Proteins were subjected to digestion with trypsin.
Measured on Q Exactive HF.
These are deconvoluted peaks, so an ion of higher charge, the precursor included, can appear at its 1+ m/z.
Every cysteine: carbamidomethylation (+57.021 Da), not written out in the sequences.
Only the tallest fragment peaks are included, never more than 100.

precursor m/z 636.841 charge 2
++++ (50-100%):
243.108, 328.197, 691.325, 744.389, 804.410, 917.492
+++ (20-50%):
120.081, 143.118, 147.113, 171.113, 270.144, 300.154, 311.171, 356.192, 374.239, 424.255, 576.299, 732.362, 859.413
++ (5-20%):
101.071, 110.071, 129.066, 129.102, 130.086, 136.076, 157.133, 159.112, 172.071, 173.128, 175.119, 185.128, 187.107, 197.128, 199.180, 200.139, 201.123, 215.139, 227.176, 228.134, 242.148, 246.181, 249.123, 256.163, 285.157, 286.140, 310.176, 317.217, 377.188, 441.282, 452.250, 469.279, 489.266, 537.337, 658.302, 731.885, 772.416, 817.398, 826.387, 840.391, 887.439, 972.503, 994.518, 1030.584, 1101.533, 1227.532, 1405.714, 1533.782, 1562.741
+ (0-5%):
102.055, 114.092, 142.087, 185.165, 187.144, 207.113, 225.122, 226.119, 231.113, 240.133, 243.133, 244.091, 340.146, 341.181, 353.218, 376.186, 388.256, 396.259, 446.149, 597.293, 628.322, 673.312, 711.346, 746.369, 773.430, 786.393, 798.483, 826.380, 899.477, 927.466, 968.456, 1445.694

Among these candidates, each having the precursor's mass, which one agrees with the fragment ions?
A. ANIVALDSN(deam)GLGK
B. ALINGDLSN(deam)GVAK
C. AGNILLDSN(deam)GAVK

Chosen: C (AGNILLDSN(deam)GAVK). Matching b and y ions: 8 for A, 8 for B and 14 for C.

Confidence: 0.99
Peak assignments: 243.108: b3 | 917.492: y9 | 804.410: y8 | 328.197: a4 | 691.325: y7 | 356.192: b4 | 143.118: int AV-28 | 171.113: int AV | 576.299: y6 | 374.239: y4 | 147.113: y1 | 129.102: y1-18 | 489.266: y5 | 200.139: int NI-28 | 452.250: b5-17 | 469.279: b5 | 129.066: b2 | 101.071: a2 | 441.282: a5 | 130.086: y1-17 | 228.134: int NI | 317.217: y3 | 285.157: int GNI | 1030.584: y10 | 172.071: int GN | 199.180: int IL-28 | 246.181: y2 | 227.176: int IL | 786.393: y8-18 | 244.091: int N(deam)GA | 899.477: y9-18 | 673.312: y7-18